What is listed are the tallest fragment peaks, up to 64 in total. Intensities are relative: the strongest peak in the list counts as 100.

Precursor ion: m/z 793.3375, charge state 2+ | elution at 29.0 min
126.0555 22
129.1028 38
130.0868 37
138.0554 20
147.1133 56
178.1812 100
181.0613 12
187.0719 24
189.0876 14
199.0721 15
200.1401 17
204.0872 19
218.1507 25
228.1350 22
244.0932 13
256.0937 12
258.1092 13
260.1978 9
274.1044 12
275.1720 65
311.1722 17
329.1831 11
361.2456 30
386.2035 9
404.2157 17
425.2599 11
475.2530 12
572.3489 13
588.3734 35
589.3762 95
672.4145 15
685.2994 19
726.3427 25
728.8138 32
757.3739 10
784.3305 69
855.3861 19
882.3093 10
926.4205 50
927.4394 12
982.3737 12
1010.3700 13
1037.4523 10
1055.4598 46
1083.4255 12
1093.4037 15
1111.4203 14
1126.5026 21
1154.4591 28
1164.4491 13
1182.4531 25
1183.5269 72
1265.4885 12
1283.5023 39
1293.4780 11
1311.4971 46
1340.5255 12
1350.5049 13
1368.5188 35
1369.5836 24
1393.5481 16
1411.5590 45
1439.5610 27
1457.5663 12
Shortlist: no reliable match

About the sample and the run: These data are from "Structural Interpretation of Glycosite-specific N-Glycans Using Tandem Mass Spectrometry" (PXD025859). Sample conditions: organism: Mus musculus; material: brain; treatment: fucosidase. Proteolysis: trypsin. The fragmentation method was HCD, and the measurements were made on Orbitrap Fusion Lumos.